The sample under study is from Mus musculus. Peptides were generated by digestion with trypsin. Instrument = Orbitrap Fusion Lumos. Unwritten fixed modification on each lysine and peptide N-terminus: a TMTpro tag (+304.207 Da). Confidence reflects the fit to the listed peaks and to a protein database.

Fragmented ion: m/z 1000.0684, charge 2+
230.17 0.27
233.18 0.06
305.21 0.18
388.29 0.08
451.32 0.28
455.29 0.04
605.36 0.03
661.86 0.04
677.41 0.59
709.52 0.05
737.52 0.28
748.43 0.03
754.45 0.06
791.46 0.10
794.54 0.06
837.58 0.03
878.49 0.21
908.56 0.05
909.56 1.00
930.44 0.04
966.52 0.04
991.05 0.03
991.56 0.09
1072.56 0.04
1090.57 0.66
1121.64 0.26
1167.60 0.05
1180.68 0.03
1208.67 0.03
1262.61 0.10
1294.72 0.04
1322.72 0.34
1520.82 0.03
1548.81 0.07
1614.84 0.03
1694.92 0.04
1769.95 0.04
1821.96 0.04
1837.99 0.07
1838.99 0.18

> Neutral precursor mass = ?
It comes to 1998.122 Da, via (m/z − 1.00728) × 2.

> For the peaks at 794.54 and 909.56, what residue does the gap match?
The spacing comes out at 115.02. That corresponds to aspartate (D), residue mass 115.03.

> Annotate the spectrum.
| m/z | ion |
|---|---|
| 451.32 | y(1) +K |
| 677.41 | y(3) +PE |
| 791.46 | y(4) +N |
| 878.49 | y(5) +S |
| 1090.57 | y(7) +PD |
| 1262.61 | y(9) +GD |
| 737.52 | b(1) +K |
| 794.54 | b(2) +G |
| 909.56 | b(3) +D |
| 1121.64 | b(5) +PD |
| 1208.67 | b(6) +S |
| 1322.72 | b(7) +N |
| 661.86 | b(7)++ |
| 1548.81 | b(9) +PE |
| 1072.56 | y(7)-H2O |
| 709.52 | a(1) |
| 1180.68 | a(6) |
| 1294.72 | a(7) |
| 1520.82 | a(9) |
| 991.05 | parent-H2O++ |
| 991.56 | parent-NH3++ |
| 305.21 | tag ion |

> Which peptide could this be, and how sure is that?
KGDPDSNPEK (prob. 0.99)